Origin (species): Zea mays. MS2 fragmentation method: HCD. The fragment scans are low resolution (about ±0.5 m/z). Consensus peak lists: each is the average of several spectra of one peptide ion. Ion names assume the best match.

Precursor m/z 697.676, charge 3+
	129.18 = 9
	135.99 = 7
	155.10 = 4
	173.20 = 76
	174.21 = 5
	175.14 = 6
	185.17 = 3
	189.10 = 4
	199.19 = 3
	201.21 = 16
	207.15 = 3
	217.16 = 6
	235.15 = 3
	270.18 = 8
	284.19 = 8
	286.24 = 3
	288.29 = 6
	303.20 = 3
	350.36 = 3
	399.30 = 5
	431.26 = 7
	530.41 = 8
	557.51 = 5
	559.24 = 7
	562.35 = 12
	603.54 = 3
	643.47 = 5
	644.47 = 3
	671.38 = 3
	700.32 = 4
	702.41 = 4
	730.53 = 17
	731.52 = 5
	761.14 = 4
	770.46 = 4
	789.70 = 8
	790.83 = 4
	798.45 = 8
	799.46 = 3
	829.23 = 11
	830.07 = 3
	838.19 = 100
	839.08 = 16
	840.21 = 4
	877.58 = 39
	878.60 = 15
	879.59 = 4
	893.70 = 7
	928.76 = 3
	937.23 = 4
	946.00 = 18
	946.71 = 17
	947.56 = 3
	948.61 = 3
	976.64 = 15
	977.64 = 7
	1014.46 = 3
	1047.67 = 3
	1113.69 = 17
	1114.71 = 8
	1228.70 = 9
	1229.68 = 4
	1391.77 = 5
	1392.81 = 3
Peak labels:
- 175.14: y1
- 303.20: y2
- 431.26: y3
- 530.41: y4
- 643.47: y5
- 730.53: y6
- 877.58: y7
- 976.64: y8
- 1113.69: y9
- 557.51: y9++
- 1228.70: y10
- 1391.77: y11
- 761.14: y12++
- 789.70: y13++
- 838.19: y14++
- 946.00: y16++
- 201.21: b2
- 288.29: b3
- 700.32: b7
- 829.23: y14-H2O++
- 270.18: b3-H2O
- 399.30: b4-H2O
- 173.20: a2
- 644.47: y5 isotope
- 731.52: y6 isotope
- 878.60: y7 isotope
- 977.64: y8 isotope
- 1114.71: y9 isotope
- 1229.68: y10 isotope
- 1392.81: y11 isotope
Hits: {"SISEPGEYDHVFSLVQQR": "confident"}
Molecular formula: C92H139N25O31 | Bond coverage: 16 of 17